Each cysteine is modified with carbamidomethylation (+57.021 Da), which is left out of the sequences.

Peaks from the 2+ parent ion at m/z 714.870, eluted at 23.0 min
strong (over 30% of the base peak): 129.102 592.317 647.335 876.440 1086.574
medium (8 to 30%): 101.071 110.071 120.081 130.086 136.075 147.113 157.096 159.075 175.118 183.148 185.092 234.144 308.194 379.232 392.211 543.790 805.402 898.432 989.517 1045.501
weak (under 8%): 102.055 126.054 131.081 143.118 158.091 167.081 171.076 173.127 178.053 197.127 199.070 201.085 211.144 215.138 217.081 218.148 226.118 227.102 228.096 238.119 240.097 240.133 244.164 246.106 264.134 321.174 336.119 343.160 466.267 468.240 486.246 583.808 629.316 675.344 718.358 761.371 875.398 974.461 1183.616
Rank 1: SASPPIASAPSAASSK
P(correct): 0.99
Modified residues: none | Elemental formula: C60H101N17O23 | Theoretical neutral mass: 1427.7256 Da | Intensity explained: 69% | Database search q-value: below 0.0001 | Taxon: Phaeodactylum tricornutum | Precursor neutral mass: 1427.725 Da | Residues the ladder does not order: S1-A2, P10-A12
Marked peaks:
m/z 147.113: y1
m/z 234.144: y2
m/z 321.174: y3
m/z 392.211: y4
m/z 647.335: y7
m/z 718.358: y8
m/z 805.402: y9
m/z 876.440: y10
m/z 989.517: y11
m/z 1086.574: y12
m/z 543.790: y12++
m/z 1183.616: y13
m/z 592.317: y13++
m/z 159.075: b2
m/z 246.106: b3
m/z 343.160: b4
m/z 129.102: y1-H2O
m/z 130.086: y1-NH3
m/z 629.316: y7-H2O
m/z 583.808: y13-NH3++
m/z 228.096: b3-H2O
m/z 131.081: a2
m/z 157.096: internal-SP-CO
m/z 167.081: internal-SP-H2O
m/z 183.148: internal-PI-CO
m/z 185.092: internal-SP
m/z 211.144: internal-PI
m/z 308.194: internal-PPI
m/z 379.232: internal-PPIA
m/z 466.267: internal-PPIAS

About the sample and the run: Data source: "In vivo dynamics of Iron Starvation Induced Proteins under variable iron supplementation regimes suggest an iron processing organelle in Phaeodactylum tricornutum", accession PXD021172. The analysed material came from Phaeodactylum tricornutum. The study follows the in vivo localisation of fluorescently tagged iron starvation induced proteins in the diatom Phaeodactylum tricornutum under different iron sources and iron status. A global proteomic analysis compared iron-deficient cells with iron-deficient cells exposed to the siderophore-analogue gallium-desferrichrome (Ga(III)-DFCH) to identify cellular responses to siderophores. Conditions of this sample: material: cells. Digestion of the proteins employed trypsin. The instrument was Q Exactive Plus.